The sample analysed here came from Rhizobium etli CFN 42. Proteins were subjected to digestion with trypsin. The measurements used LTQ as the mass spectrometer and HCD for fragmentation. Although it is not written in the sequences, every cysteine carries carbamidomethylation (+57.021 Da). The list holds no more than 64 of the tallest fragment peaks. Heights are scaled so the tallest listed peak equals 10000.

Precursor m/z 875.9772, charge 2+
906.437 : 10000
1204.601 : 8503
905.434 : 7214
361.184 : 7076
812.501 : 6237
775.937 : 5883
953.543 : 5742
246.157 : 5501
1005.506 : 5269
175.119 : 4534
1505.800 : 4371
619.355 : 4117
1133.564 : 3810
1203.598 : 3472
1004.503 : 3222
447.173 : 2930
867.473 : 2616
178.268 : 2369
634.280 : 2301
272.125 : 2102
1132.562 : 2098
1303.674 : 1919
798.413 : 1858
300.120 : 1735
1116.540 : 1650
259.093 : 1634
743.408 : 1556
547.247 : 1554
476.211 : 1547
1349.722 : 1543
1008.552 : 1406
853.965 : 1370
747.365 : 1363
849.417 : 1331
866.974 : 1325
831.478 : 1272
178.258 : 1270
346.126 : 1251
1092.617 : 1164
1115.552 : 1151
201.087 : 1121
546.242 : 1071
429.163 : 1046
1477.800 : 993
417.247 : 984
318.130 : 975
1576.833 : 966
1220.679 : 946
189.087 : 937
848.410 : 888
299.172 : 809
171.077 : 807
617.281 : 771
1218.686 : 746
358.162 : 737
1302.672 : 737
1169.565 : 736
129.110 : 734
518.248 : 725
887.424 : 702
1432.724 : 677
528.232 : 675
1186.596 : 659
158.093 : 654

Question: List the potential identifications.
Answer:
1. AEAIEQRPLPLTGEAR: very strong

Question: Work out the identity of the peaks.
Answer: y14^2+ (775.937); y9 (953.543); y2 (246.157); y1 (175.119); b14 (1505.800); y11^2+ (619.355); parent-H2O^2+ isotope (867.473); b3 (272.125); b7 (798.413); y7 (743.408); y12-NH3 (1349.722); b9 (1008.552); parent-H2O^2+ (866.974); y10-NH3 (1092.617); b2 (201.087); a14 (1477.800); b15 (1576.833); y11-NH3 (1220.679); b11 (1218.686); y1-NH3 (158.093)

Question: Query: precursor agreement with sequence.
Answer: Theoretical m/z 875.9759; mass error +1.4 ppm.